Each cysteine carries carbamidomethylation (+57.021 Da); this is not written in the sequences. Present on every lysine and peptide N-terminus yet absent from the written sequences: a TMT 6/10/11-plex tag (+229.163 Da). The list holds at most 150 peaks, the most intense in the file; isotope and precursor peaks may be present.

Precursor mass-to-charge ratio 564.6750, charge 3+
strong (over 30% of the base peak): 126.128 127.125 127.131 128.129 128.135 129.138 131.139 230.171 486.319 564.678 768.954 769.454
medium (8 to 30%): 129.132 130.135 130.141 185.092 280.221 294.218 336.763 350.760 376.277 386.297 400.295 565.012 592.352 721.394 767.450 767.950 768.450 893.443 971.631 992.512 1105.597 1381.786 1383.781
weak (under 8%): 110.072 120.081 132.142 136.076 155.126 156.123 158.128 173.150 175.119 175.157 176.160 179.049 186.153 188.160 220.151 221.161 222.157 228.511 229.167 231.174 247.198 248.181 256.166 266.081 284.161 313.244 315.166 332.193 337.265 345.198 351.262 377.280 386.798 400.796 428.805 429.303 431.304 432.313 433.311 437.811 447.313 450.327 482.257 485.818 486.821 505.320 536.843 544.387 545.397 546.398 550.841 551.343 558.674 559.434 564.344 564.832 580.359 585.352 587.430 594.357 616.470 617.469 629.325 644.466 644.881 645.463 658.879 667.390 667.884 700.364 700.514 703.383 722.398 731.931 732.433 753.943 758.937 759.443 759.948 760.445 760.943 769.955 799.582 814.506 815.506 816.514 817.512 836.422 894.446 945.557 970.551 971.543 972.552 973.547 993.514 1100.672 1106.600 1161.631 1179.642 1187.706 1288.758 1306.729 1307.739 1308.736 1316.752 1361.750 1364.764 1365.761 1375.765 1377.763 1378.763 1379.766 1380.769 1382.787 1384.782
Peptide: KLVGDESEK
Confidence in the match: 99%
Modified residues: only the fixed ones
Formula: C66[13C]12H133N14[15N]3O23
Monoisotopic mass: 1691.0074 Da
Error: -2.5 ppm
Matched intensity: 71%
Backbone bonds with an ion: 8 of 8
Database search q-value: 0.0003
Measured neutral mass: 1691.003 Da
Order not shown by the fragments: none
Ions assigned:
376.277 → y1 +K
505.320 → y2 +E
592.352 → y3 +S
721.394 → y4 +E
836.422 → y5 +D
893.443 → y6 +G
992.512 → y7 +V
1105.597 → y8 +L
587.430 → b1 +K
294.218 → b1^2+
700.514 → b2 +L
350.760 → b2^2+
799.582 → b3 +V
400.295 → b3^2+
428.805 → b4^2+ +G
971.631 → b5 +D
486.319 → b5^2+
1100.672 → b6 +E
550.841 → b6^2+
1187.706 → b7 +S
594.357 → b7^2+
1316.752 → b8 +E
658.879 → b8^2+
703.383 → y4-H2O
585.352 → b7-H2O^2+
559.434 → a1
1288.758 → a8
558.674 → precursor-H2O^3+
564.678 → precursor^3+
230.171 → whole tag
126.128 → reporter
127.125 → reporter
127.131 → reporter
128.129 → reporter
128.135 → reporter
129.132 → reporter
129.138 → reporter
130.135 → reporter
130.141 → reporter
131.139 → reporter
132.142 → reporter M+1
231.174 → whole tag M+1
351.262 → b2^2+ M+1
377.280 → y1 M+1
400.796 → b3^2+ M+1
429.303 → b4^2+ M+1
486.821 → b5^2+ M+1
551.343 → b6^2+ M+1
565.012 → precursor^3+ M+1
722.398 → y4 M+1
894.446 → y6 M+1
993.514 → y7 M+1
1106.600 → y8 M+1

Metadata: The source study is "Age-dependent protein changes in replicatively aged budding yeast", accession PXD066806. The origin of the sample is Saccharomyces cerevisiae. The sample: strain: BY4743 (diploid); material: isolated nuclei. The sample was digested using trypsin. Instrument used: Q Exactive.